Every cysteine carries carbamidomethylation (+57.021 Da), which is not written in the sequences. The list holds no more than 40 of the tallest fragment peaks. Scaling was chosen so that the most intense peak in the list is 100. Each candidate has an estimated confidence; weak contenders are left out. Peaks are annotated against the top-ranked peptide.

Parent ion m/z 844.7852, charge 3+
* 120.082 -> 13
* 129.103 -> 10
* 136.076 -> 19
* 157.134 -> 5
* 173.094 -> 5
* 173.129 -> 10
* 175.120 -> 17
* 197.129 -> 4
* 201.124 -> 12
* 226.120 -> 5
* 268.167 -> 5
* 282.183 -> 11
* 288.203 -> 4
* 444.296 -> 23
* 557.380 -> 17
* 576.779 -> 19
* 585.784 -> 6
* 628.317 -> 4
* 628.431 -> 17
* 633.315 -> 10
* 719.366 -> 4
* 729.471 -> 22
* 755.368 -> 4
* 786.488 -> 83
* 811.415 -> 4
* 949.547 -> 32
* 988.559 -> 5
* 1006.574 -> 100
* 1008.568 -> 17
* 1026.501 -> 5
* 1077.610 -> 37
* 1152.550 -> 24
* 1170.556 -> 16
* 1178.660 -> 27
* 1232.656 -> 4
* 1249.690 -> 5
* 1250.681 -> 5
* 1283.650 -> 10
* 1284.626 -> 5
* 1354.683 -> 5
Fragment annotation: 136.076 -> immonium Y | 173.094 -> int(AT) | 173.129 -> a2 | 175.120 -> y1 | 201.124 -> b2 | 282.183 -> b3-H2O | 288.203 -> y2 | 444.296 -> y4 | 557.380 -> y5 | 576.779 -> b11-H2O++ | 585.784 -> b11++ | 633.315 -> b12-H2O++ | 719.366 -> b14-H2O++ | 729.471 -> y7 | 755.368 -> b15-NH3++ | 786.488 -> y8 | 811.415 -> b7 | 949.547 -> y9 | 988.559 -> y10-H2O | 1006.574 -> y10 | 1026.501 -> b9 | 1077.610 -> y11 | 1152.550 -> b11-H2O | 1170.556 -> b11 | 1178.660 -> y12 | 1232.656 -> y13-NH3 | 1249.690 -> y13 | 1283.650 -> b12 | 1354.683 -> b13
Candidates, best first:
* LSVLTHCNTGSLATAGYGTALGVIR 99%
Elemental formula: C109H182N32O35S | Calculated monoisotopic mass: 2531.3166 Da | Precursor mass error: +6.8 ppm | Explained intensity: 86% | Bond coverage: 15 of 24 | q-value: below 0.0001 | Measured neutral mass: 2531.334 Da

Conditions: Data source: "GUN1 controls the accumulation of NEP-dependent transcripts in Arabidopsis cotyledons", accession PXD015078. The sample was obtained from Arabidopsis thaliana. Conditions of this sample: strain: Col-0; genotype: wild type; material: seedlings (cotyledons); treatment: none (no lincomycin); time: 6 days after sowing; extract: soluble protein fraction. The protease used was trypsin. Recorded on Q Exactive.